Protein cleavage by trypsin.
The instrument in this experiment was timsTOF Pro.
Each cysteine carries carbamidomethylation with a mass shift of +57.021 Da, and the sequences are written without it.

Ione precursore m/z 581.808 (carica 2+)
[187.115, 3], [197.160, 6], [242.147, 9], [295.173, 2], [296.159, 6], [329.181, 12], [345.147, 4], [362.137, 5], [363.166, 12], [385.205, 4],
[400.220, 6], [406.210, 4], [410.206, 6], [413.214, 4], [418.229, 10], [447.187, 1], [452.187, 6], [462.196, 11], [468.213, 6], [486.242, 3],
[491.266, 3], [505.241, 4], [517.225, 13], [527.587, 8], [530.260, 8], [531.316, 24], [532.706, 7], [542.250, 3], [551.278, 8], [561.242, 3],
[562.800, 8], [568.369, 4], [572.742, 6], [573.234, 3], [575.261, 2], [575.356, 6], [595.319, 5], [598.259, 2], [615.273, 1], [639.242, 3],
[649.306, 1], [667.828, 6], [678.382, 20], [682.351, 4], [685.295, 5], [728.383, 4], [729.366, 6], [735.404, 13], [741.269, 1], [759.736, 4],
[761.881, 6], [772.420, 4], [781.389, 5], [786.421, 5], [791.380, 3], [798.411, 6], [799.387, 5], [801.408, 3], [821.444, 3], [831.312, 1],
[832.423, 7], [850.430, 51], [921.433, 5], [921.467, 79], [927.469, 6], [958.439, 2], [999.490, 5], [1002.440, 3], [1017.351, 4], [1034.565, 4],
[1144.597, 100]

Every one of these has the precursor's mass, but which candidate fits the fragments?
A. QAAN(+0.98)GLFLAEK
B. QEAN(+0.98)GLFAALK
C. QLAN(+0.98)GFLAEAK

Option C.

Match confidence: 0.99
Peaks accounted for: 242.147 = b2, 295.173 = b3-H2O, 296.159 = b3-NH3, 329.181 = y3-H2O, 385.205 = int LAEA, 400.220 = y4-H2O, 410.206 = b4-H2O, 418.229 = y4, 468.213 = b5-NH3, 531.316 = y5, 615.273 = b6-NH3, 678.382 = y6, 735.404 = y7, 798.411 = b8-H2O, 832.423 = y8-H2O, 850.430 = y8, 921.467 = y9